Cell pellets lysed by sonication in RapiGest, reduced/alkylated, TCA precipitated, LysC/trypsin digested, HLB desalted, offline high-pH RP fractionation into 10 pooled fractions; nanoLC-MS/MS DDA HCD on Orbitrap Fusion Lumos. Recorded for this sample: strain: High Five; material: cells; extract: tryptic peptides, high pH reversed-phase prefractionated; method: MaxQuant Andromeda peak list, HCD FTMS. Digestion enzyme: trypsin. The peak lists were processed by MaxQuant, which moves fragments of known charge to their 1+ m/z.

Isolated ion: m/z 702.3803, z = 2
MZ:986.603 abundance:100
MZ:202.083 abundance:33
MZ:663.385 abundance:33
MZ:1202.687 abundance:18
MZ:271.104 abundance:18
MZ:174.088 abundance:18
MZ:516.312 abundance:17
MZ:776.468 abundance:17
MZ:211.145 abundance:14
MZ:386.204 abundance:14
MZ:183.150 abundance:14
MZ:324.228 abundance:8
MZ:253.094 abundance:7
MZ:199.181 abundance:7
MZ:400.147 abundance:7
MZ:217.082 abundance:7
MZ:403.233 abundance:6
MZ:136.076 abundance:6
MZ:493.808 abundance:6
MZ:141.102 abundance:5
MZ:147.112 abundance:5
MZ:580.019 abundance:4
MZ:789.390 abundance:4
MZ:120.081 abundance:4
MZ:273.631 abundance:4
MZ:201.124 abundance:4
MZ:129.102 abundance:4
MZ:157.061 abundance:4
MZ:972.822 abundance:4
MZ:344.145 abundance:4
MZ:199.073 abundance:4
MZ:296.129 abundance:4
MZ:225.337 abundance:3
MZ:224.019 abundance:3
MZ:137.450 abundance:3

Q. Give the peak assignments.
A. 120.081 imm. F | 129.102 y_1-H2O | 147.112 y_1 | 174.088 a_2 | 183.150 int. PL-CO | 199.073 int. SE-H2O | 202.083 b_2 | 211.145 int. PL | 217.082 int. SE | 271.104 b_3-H2O | 324.228 int. PLI | 386.204 y_3-NH3 | 400.147 b_4-H2O | 403.233 y_3 | 493.808 y_8²⁺ | 516.312 y_4 | 663.385 y_5 | 776.468 y_6 | 986.603 y_8 | 1202.687 y_10

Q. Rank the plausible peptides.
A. NSSEPLIFLQQK
Probability: 0.99
Lower-ranked matches: nothing close

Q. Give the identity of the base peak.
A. Ion y_8 is the peak at m/z 986.603: the last 8 residues (PLIFLQQK), charge 1+.